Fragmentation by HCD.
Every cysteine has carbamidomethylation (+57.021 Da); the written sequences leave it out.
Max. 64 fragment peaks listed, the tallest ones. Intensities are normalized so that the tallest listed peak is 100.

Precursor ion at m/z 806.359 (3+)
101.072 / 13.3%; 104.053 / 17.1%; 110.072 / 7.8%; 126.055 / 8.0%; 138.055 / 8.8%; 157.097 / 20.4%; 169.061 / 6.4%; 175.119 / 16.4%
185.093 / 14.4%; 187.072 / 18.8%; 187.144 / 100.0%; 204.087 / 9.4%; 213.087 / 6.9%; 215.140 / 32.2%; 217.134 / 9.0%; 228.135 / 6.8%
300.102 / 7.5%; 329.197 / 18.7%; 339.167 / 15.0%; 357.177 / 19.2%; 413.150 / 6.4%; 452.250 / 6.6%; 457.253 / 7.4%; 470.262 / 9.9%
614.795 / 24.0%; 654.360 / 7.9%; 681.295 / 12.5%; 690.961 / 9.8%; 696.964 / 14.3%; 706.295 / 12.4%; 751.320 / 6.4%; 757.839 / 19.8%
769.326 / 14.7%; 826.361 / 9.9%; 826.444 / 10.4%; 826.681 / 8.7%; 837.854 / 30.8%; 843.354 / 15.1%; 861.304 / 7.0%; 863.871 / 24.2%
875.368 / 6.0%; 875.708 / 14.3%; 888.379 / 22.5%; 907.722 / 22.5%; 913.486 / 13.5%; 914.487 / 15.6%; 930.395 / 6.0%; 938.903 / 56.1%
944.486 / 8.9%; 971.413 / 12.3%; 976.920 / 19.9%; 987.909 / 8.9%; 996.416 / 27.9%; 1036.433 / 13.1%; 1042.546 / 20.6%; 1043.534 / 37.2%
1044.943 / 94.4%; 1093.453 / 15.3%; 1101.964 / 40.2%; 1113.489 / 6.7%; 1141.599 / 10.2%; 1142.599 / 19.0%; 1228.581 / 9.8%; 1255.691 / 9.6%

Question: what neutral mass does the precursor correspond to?
2416.055 Da, obtained as 3 × (m/z − 1.00728).

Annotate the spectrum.
110.07 -> Imm-H, 175.12 -> y1, 185.09 -> internal-PD-CO, 187.14 -> a2, 213.09 -> internal-PD, 215.14 -> b2, 228.14 -> internal-IN, 614.80 -> y8++, 654.36 -> y4, 696.96 -> y16+++, 757.84 -> y11++, 837.85 -> y12++, 888.38 -> y13++, 930.40 -> y14-NH3++, 938.90 -> y14++, 987.91 -> y15-NH3++, 996.42 -> y15++, 1036.43 -> y16-NH3++, 1044.94 -> y16++, 1093.45 -> y17-NH3++, 1101.96 -> y17++, 1228.58 -> y8

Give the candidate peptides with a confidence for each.
#1 TINPDTTCGNDWVCEHRWR: 99%